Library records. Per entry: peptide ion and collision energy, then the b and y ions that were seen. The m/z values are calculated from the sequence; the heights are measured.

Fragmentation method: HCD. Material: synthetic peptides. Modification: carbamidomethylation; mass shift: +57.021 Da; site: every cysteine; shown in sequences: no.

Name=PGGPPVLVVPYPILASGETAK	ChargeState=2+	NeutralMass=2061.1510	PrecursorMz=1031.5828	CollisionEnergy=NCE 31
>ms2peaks
147.113[0.026] y1 | 155.081[0.023] b2 | 212.103[0.087] b3 | 218.150[0.028] y2 | 309.156[0.112] b4 |
319.198[0.050] y3 | 406.208[0.075] b5 | 448.240[0.018] y4 | 505.277[0.460] b6 | 592.294[0.106] y6 |
618.361[0.501] b7 | 663.331[0.102] y7 | 717.429[0.501] b8 | 776.415[0.084] y8 | 816.498[0.448] b9 |
913.551[0.014] b10 | 926.035[0.211] y18^2+ | 986.552[0.239] y10 | 1076.614[0.050] b11 | 1149.615[0.041] y11 |
1246.668[1.000] y12 | 1286.751[0.021] b13 | 1345.736[0.432] y13 | 1399.835[0.011] b14 | 1444.805[0.238] y14 |
1557.889[0.150] y15 | 1557.904[0.150] b16 | 1656.957[0.017] y16 | 1754.010[0.050] y17

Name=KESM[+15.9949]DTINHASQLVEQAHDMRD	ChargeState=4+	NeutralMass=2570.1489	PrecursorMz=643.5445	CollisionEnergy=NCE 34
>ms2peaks
134.045[0.309] y1 | 173.092[0.082] b3^2+ | 258.145[0.156] b2 | 290.146[0.088] y2 | 337.140[0.526] y5^2+ |
345.177[0.131] b3 | 421.186[1.000] y3 | 436.688[0.078] y7^2+ | 492.212[0.140] b4 | 501.209[0.096] y8^2+ |
536.213[0.578] y4 | 536.740[0.275] b9^2+ | 546.255[0.167] y14^3+ | 572.259[0.227] b10^2+ | 615.775[0.186] b11^2+ |
673.272[0.784] y5 | 679.804[0.303] b12^2+ | 708.287[0.109] b6 | 714.830[0.374] y12^2+ | 736.346[0.353] b13^2+ |
744.309[0.685] y6 | 750.349[0.231] y13^2+ | 818.878[0.149] y14^2+ | 821.371[0.125] b7 | 850.401[0.134] b15^2+ |
872.368[0.455] y7 | 875.900[0.137] y15^2+ | 935.414[0.372] b8 | 1001.411[0.609] y8 | 1040.479[0.145] y18^2+ |
1100.479[0.279] y9 | 1157.513[0.437] y20^2+

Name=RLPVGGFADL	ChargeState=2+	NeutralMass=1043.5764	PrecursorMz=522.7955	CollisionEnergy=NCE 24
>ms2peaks
132.102[0.356] y1 | 247.129[0.781] y2 | 270.192[0.222] b2 | 290.682[0.031] b6^2+ | 318.166[0.127] y3 |
364.216[0.173] b7^2+ | 367.245[0.015] b3 | 399.735[0.260] b8^2+ | 457.248[0.326] b9^2+ | 465.234[0.037] y4 |
466.314[0.375] b4 | 522.256[0.014] y5 | 523.335[0.142] b5 | 579.277[0.080] y6 | 580.357[0.417] b6 |
678.346[0.008] y7 | 727.425[0.629] b7 | 775.398[0.127] y8 | 798.462[1.000] b8 | 913.489[0.906] b9

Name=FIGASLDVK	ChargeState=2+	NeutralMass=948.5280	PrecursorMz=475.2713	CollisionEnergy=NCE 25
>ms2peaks
147.113[0.009] y1 | 246.181[0.058] y2 | 261.160[0.161] b2 | 318.181[0.019] b3 | 361.208[0.015] y3 |
389.218[0.008] b4 | 401.737[0.022] y8^2+ | 474.292[0.009] y4 | 561.324[0.042] y5 | 632.361[0.029] y6 |
689.383[1.000] y7 | 704.361[0.010] b7 | 802.467[0.063] y8